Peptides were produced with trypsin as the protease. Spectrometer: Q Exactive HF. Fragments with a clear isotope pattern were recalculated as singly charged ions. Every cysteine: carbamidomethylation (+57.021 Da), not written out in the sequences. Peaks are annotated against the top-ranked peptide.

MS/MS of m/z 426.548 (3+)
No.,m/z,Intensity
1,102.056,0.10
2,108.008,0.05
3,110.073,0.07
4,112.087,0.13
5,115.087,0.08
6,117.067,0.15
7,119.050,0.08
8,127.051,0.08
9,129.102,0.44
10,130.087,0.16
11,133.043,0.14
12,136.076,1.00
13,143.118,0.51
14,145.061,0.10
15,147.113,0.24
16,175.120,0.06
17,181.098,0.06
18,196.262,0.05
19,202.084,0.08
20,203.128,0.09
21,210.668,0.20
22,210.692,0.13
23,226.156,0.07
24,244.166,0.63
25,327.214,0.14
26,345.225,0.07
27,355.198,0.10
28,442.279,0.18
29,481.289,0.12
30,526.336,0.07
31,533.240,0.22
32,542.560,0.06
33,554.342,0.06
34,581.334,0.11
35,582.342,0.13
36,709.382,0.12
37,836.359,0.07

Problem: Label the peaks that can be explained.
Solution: 147.113 is y1+ +K, 244.166 is y2+ +P, 533.240 is y4+ +CE, 327.214 is b3+ +GIR, 481.289 is b5+ +PG, 582.342 is b6+ +T, 129.102 is y1-H2O+, 130.087 is y1-NH3+, 226.156 is y2-H2O+, 355.198 is y3-H2O+, 836.359 is y7-H2O+, 143.118 is a2+, 554.342 is a6+, 102.056 is immonium E, 112.087 is immonium R-NH3, 133.043 is immonium C(cam), 136.076 is immonium Y

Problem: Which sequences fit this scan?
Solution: GIRPGTYCEPK (0.99)

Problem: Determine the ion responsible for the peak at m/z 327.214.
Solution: m/z 327.214 is assigned as b3+, that is, the first 3 residues (GIR), charge 1+.